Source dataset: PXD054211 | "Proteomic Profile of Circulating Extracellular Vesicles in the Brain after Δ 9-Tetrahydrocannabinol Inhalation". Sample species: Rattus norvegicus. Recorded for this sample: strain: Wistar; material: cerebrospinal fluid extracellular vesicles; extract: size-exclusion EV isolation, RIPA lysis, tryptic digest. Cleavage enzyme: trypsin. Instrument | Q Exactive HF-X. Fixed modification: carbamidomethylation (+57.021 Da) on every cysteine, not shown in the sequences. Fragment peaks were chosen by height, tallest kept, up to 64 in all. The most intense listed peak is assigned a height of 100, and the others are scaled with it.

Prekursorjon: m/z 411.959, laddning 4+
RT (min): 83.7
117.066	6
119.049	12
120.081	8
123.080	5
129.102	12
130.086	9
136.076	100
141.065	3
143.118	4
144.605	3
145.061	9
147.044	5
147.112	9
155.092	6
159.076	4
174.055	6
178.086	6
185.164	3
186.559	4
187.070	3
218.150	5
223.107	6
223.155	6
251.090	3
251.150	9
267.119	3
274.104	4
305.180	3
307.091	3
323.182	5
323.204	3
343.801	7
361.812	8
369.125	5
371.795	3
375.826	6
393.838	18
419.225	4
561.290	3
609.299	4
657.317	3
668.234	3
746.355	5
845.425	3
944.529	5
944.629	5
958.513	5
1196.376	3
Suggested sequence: YSGELHLVHW(kyn)NSAK (very likely)
Modified residues: oxidation to kynurenine on W10 | Elemental formula: C74H109N21O22 | Matched intensity: 58% | Bonds covered: 8 of 13 | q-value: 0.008 | Order not shown by the fragments: Y1-H6
Explained peaks: 136.076 (imm. Y) | 129.102 (y1-H2O) | 145.061 (int(SG)) | 130.086 (y1-NH3) | 147.112 (y1) | 251.150 (int(LH)) | 117.066 (int(SG-CO)) | 223.155 (int(LH-CO)) | 223.107 (a2) | 218.150 (y2) | 958.513 (y8) | 746.355 (y6) | 159.076 (int(SA)) | 274.104 (int(SGE)) | 419.225 (y4) | 609.299 (y5) | 305.180 (y3) | 187.070 (int(GE)) | 845.425 (y7) | 141.065 (int(SA-H2O))